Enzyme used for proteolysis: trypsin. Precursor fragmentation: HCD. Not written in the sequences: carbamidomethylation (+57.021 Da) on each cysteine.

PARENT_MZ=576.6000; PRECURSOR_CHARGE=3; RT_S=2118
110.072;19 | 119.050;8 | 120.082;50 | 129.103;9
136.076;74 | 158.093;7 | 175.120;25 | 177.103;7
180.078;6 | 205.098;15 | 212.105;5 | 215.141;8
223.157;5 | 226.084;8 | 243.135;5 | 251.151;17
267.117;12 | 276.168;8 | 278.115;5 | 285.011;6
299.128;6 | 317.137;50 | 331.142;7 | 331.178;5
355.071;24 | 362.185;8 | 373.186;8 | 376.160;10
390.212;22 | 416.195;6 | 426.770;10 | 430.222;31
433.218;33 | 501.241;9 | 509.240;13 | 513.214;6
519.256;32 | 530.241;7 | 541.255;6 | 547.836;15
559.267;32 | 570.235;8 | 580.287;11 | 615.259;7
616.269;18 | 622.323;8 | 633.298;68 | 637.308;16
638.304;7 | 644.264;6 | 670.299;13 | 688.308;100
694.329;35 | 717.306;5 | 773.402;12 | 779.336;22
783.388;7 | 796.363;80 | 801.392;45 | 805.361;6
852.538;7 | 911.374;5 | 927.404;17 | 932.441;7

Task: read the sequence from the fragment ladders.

The precursor appears at m/z 576.6000 with charge 3+; its neutral mass is 1726.778 Da.

The y ladder begins at 19.018 (water plus a proton) and is read from the C-terminus:
y1 175.120: +156.102 = R
y2 276.168: +101.048 = T
y3 390.212: +114.044 = N
y4 519.256: +129.044 = E
y5 633.298: +114.042 = N
y6 796.363: +163.065 = Y
y7 927.404: +131.041 = M
Subtracting the last y ion from MH+: 800.38 = residues not identified by this step

For the b series, read from the N-terminus and start from a proton (1.007):
b1 180.078: +179.071 = H with the terminal +42.01
b2 317.137: +137.059 = H
b3 430.222: +113.085 = L/I
b4 559.267: +129.045 = E
b5 688.308: +129.041 = E
b6 801.392: +113.084 = L/I
b7 932.441: +131.049 = M

The peptide that matches is [Acetyl]-HHLEEIMYNENTR, with a calculated mass of 1726.773 Da. These steps cannot tell L from I.

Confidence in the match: very strong
Peak labels:
| m/z | ion |
|---|---|
| 110.072 | imm(H) |
| 136.076 | imm(Y) |
| 158.093 | y1-17 |
| 175.120 | y1 |
| 180.078 | b1 |
| 215.141 | LE-28 internal |
| 223.157 | HL-28 internal |
| 243.135 | LE internal |
| 251.151 | HL internal |
| 276.168 | y2 |
| 278.115 | YN internal |
| 299.128 | b2-18 |
| 317.137 | b2 |
| 373.186 | y3-17 |
| 390.212 | y3 |
| 430.222 | b3 |
| 501.241 | y4-18 |
| 509.240 | HLEE internal |
| 519.256 | y4 |
| 541.255 | b4-18 |
| 559.267 | b4 |
| 616.269 | y5-17 |
| 633.298 | y5 |
| 670.299 | b5-18 |
| 688.308 | b5 |
| 773.402 | a6 |
| 779.336 | y6-17 |
| 783.388 | b6-18 |
| 796.363 | y6 |
| 801.392 | b6 |
| 927.404 | y7 |
| 932.441 | b7 |